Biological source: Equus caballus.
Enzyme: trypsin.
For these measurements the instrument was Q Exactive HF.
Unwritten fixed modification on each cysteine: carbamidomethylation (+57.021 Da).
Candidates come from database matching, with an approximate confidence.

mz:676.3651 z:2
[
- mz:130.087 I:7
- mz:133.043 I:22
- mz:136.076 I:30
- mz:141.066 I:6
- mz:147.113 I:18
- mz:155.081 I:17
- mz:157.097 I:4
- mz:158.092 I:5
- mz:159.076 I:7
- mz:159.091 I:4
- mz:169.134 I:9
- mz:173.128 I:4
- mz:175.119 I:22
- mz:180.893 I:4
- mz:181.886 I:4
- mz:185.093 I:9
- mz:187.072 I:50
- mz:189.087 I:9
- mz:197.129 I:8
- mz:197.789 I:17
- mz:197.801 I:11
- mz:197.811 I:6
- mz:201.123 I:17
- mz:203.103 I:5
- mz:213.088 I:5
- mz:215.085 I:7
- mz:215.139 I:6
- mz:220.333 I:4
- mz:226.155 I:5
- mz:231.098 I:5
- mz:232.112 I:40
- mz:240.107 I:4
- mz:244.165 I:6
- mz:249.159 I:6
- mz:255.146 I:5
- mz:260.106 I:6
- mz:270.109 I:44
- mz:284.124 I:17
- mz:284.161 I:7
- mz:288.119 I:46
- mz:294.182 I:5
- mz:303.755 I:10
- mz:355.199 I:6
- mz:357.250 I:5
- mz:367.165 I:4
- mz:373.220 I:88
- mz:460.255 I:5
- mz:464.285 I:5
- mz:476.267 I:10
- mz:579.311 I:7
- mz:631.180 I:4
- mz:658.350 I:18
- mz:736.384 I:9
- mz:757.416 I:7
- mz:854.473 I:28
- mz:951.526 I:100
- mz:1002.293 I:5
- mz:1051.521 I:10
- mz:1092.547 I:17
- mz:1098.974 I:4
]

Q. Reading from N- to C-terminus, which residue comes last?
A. Arginine (R).

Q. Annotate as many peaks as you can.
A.
175.119,y1 +R
373.220,y3 +PT
658.350,y6 +GID
757.416,y7 +V
854.473,y8 +P
951.526,y9 +P
476.267,y9²⁺
187.072,b2 +GE
288.119,b3 +T
158.092,y1-NH3
270.109,b3-H2O
159.076,a2
157.097,VG internal
169.134,PV-CO internal
185.093,DP-CO internal
197.129,PV internal
203.103,ET-CO internal
213.088,DP internal
215.139,TL internal
231.098,ET internal
294.182,PPV internal
464.285,PPVGI internal
579.311,PPVGID internal

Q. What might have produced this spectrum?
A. {"GETLPPVGIDPTR": "99%"}

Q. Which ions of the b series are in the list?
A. b2 and b3.